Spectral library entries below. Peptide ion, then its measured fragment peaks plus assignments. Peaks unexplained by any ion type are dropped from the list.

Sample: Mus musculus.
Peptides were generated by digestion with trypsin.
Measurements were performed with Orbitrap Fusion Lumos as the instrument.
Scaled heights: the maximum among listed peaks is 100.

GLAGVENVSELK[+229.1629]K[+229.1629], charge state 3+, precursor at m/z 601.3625
102.055[4] <immonium E>
143.118[29] <a2>
157.097[3] <internal-GV>
171.113[21] <b2>
228.134[5] <internal-AGV>
229.118[3] <internal-VE>
230.170[30] <tag ion>
242.150[7] <b3>
244.093[4] <internal-EN>
271.176[4] <a4>
299.171[9] <b4>
367.270[5] <y2^2>
376.275[17] <y1>
423.812[11] <y3^2>
488.333[13] <y4^2>
531.849[94] <y5^2>
581.383[34] <y6^2>
629.892[5] <y7-NH3^2>
638.405[55] <y7^2>
693.920[15] <y8-H2O^2>
702.926[100] <y8^2>
733.533[3] <y2>
752.460[20] <y9^2>
771.966[3] <y10-H2O^2>
772.461[3] <y10-NH3^2>
780.971[49] <y10^2>
807.483[3] <y11-H2O^2>
816.489[30] <y11^2>
846.615[3] <y3>
1062.690[11] <y5>
Chance of being right: 0.99

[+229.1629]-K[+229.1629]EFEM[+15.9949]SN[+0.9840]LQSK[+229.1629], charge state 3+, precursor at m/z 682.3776
230.170[60] <tag ion>
358.739[11] <b2^2>
376.276[37] <y1>
432.274[6] <b3^2>
463.308[32] <y2>
496.794[22] <b4^2>
587.428[4] <b1>
591.366[21] <y3>
661.046[100] <p-CH4SO^3>
671.342[13] <b7^2>
671.844[14] <b7^2+i>
676.377[4] <p-H2O^3>
704.451[19] <y4>
819.477[13] <y5>
846.514[5] <b3-NH3>
906.509[11] <y6>
989.547[5] <y7-CH4SO>
Chance of being right: 0.99